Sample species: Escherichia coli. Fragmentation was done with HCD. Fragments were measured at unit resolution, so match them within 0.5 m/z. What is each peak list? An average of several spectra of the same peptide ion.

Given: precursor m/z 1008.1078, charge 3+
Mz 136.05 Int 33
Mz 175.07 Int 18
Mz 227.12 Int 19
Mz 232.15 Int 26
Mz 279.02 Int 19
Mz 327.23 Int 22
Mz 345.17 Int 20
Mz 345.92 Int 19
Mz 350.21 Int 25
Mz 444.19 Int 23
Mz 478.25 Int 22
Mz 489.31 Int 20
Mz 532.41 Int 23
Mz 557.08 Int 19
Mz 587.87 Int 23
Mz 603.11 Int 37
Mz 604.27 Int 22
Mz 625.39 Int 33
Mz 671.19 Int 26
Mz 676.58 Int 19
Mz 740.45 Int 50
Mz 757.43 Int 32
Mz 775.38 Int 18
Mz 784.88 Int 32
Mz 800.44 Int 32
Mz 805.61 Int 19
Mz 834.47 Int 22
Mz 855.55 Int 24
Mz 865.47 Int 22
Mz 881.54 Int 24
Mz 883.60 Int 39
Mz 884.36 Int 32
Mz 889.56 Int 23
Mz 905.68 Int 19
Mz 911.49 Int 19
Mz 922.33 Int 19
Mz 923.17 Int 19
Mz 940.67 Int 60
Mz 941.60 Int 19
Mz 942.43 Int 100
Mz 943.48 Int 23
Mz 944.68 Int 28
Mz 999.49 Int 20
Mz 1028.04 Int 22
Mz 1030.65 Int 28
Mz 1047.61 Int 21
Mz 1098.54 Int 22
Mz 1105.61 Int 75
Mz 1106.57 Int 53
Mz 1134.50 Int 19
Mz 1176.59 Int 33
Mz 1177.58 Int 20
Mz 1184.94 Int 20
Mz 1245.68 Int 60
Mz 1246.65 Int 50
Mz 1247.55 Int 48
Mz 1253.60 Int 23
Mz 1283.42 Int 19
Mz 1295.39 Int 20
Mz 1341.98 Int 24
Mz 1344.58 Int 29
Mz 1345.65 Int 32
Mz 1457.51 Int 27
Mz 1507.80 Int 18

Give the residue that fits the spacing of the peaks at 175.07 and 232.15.
Delta = 57.08; match: glycine (G) (residue mass 57.02).

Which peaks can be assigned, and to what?
175.07 y1 +R, 232.15 y2 +G, 478.25 y4 +FV, 625.39 y5 +F, 740.45 y6 +D, 855.55 y7 +D, 942.43 y8 +S, 1105.61 y9 +Y, 1176.59 y10 +A, 940.67 y17 2+, 279.02 b2 +YD, 350.21 b3 +A, 136.05 Imm-Y, 943.48 y8 M+1, 1106.57 y9 M+1, 1177.58 y10 M+1

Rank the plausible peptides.
YDALGYTDMLPEFGGDTAYSDDFFVGR
Reliability: 99%
Could also be: none found